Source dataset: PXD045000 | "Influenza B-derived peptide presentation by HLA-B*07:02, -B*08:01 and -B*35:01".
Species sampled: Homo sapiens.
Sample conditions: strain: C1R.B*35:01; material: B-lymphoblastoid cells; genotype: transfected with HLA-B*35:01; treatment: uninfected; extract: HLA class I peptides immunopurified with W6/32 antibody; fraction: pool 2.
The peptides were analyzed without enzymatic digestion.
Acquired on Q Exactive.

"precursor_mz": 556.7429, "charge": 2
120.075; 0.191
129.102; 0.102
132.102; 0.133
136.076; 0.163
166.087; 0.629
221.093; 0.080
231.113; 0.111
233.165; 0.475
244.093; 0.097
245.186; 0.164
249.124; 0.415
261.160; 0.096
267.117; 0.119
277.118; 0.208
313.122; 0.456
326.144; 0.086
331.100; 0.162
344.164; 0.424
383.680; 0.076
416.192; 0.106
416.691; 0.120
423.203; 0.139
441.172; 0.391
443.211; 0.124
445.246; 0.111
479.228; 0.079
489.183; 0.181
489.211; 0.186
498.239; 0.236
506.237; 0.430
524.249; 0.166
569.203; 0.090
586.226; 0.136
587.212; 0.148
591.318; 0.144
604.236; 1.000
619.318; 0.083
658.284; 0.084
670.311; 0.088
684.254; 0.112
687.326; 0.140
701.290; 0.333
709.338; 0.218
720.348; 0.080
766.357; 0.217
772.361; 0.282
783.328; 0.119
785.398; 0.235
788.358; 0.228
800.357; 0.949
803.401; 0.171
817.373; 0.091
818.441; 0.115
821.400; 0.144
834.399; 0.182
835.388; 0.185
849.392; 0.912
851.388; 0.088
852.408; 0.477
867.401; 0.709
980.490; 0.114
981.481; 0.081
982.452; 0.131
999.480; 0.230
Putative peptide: YPNNDPVM(ox)F, almost certain, 99%
Monoisotopic mass: 1111.4644 Da
Error: +6.1 ppm
Matched intensity: 41%
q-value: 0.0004
Source protein: Disco-interacting protein 2 homolog B (DIP2B, Q9P265)
Protein positions: 407-415
Neutral mass: 1111.471 Da
Peak assignments: {"136.076": "Y immonium", "166.087": "y1", "249.124": "y2-CH4SO", "313.122": "y2", "326.144": "internal PNN", "344.164": "internal PVM(ox)", "441.172": "internal PNND", "445.246": "y4-CH4SO", "489.211": "b4", "586.226": "b5-H2O", "587.212": "b5-NH3", "604.236": "b5", "701.290": "b6", "772.361": "a7", "783.328": "b7-NH3", "788.358": "y7-CH4SO", "800.357": "b7"}
Further peaks fit a co-eluting peptide: LFDKSINEF, 2+, precursor 556.79. Ions: b2 261.160, b5 591.318, b7 818.441, y7 852.408, y8 999.480